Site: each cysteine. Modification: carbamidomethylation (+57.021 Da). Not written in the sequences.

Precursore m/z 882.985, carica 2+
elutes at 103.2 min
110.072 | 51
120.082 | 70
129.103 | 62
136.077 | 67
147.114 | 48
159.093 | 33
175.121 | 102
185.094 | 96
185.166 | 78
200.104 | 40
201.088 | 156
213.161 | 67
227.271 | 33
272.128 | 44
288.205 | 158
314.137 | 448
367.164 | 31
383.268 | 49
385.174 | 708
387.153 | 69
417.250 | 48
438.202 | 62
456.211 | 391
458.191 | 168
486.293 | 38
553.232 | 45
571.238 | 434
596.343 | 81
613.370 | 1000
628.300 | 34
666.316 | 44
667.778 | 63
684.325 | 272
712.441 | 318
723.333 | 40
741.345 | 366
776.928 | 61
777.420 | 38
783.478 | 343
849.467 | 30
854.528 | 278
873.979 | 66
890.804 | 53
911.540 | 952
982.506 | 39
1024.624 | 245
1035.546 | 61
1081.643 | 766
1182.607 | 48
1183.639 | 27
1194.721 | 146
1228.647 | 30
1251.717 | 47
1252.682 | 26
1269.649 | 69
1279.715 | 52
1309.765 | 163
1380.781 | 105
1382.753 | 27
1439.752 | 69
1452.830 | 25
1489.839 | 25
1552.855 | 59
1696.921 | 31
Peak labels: y1 +R at 175.121 | y2 +L at 288.205 | y3 +E at 417.250 | y5 +PV at 613.370 | y6 +V at 712.441 | y7 +A at 783.478 | y9 +GA at 911.540 | y10 +L at 1024.624 | y11 +G at 1081.643 | y12 +L at 1194.721 | y13 +D at 1309.765 | y14 +A at 1380.781 | b2 +[Acetyl]-AA at 185.094 | b3 +E at 314.137 | b4 +A at 385.174 | b5 +A at 456.211 | b6 +D at 571.238 | b7 +L at 684.325 | b8 +G at 741.345 | y5-NH3 at 596.343 | b4-H2O at 367.164 | b5-H2O at 438.202 | b6-H2O at 553.232 | b7-H2O at 666.316 | b8-H2O at 723.333 | precursor-H2O²⁺ at 873.979 | internal-GAA at 200.104 | internal-AE at 201.088 | internal-AEA at 272.128 | internal-EAAD at 387.153
Shortlist: {"[Acetyl]-AAEAADLGLGAAVPVELR": "99%"}
Calculated monoisotopic mass: 1763.9418 Da; Explained intensity: 80%; Bond coverage: 14 of 17; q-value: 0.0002; Source protein: General transcription factor 3C polypeptide 5 (GTF3C5, Q9Y5Q8); Protein positions: 2-19; Protein's organism: Homo sapiens

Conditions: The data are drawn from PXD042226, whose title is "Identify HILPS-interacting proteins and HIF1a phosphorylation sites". The biological material was derived from Homo sapiens. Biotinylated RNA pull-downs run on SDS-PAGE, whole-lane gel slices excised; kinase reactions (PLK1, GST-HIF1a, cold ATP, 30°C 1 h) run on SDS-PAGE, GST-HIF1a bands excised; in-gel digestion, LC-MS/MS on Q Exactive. The sample: material: RNA pull-down eluate; treatment: bait: biotinylated sense HILPS RNA. For digestion, trypsin was used. The fragmentation method was HCD, and the measurements were made on Q Exactive.